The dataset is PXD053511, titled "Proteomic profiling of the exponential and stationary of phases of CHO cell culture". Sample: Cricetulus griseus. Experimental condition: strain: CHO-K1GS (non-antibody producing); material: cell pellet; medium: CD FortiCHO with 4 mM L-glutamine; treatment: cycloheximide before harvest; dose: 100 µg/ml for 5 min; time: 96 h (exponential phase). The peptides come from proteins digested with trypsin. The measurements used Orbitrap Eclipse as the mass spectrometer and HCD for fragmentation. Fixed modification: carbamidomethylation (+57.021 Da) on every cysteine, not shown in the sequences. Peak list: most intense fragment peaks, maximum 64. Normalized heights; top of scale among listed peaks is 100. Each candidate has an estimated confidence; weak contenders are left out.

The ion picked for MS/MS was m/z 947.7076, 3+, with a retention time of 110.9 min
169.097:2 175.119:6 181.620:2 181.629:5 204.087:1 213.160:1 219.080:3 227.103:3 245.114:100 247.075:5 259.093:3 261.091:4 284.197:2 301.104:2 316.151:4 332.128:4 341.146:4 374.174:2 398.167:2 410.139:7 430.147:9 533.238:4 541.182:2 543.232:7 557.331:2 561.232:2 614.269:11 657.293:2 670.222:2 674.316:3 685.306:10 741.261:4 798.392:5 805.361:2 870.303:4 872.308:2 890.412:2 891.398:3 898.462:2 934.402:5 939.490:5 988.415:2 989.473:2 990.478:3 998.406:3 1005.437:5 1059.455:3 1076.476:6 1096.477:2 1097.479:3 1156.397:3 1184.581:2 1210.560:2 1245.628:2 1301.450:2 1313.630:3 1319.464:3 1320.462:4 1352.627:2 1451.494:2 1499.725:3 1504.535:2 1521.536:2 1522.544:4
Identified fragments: 245.114 y2, 316.151 y3, 247.075 b2, 410.139 b3, 541.182 b4, 670.222 b5, 741.261 b6, 870.303 b7, 1156.397 b11, 1319.464 b12, 1521.536 b14, 227.103 y2-18, 1076.476 y10-18, 1301.450 b12-18, 219.080 a2, 169.097 int(AP), 261.091 int(ME), 332.128 int(MEA), 341.146 int(PEN), 374.174 int(LME), 398.167 int(PENG), 561.232 int(PENGY), 674.316 int(PENGYL), 1320.462 b12 13C, 1522.544 b14 13C
Suggested sequence: DMYMEAEGGDGYMAPENGYLMEAAPE (90%)
Molecular formula: C120H173N27O45S4
Intensity explained: 57%
Backbone bonds with an ion: 11 of 25
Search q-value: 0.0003
Taxon: Cricetulus griseus
Neutral mass: 2840.101 Da